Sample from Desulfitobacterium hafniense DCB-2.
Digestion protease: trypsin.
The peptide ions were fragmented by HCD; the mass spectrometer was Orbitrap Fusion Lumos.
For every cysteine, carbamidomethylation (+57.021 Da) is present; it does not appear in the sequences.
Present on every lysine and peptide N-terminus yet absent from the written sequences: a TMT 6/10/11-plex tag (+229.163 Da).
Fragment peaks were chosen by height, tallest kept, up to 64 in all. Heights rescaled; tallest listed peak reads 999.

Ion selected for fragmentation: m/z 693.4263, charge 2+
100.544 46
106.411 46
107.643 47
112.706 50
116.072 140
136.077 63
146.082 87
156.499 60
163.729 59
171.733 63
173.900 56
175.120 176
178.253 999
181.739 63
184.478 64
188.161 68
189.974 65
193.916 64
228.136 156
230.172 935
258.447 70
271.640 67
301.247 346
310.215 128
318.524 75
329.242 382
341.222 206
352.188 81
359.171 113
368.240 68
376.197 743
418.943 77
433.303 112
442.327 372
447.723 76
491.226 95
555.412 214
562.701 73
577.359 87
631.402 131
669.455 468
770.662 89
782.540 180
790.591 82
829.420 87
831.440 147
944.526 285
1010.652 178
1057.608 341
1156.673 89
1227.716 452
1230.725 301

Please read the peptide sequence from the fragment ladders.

The precursor at m/z 693.4263 with charge 2+ has a neutral mass of 1384.838 Da.

y series, read from the C-terminus, starting from water plus a proton (19.018):
y1 175.120: +156.102 = R
y3 376.197: +201.077 = perhaps N + S (order unknown)
y4 491.226: +115.029 = D
y(n) 831.440: +340.214 = a gap of unknown composition
y(n) 944.526: +113.086 = L/I
y(n) 1057.608: +113.082 = L/I
MH+ - last y ion: 328.24 = V with the terminal +229.16

b ladder as read from the N-terminus, with a proton (1.007) as the base:
b1 329.242: +328.235 = V with the terminal +229.16
b2 442.327: +113.085 = L/I
b3 555.412: +113.085 = L/I
b4 669.455: +114.043 = N
b5 782.540: +113.085 = L/I
b7 1010.652: +228.112 = perhaps D + L/I, or E + V, or M + P (order unknown)
Delta (MH+ - H2O - last b): 357.18 = a gap of unknown composition

Between the cleavages of b 782.540 and y 491.226, by the precursor mass: 113.09 = L/I

Reading, N- to C-terminus: VLLNLLD[gap 201.077]R (unresolved stretches are given as masses). L = Leu or Ile.

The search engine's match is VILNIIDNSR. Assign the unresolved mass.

NS accounts for the 201.077 gap (calc. 201.075).
Peptide mass: 1384.824 Da (calculated).

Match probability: 99%
Matched peaks: cleaved tag 230.172; y3 376.197; b4 669.455; b1 329.242; b2 442.327; a1 301.247; y9 1057.608; y8 944.526; b3 555.412; ILN internal 341.222; b5 782.540; b7 1010.652; y1 175.120; LN internal 228.136; y7 831.440; y3-NH3 359.171; y4 491.226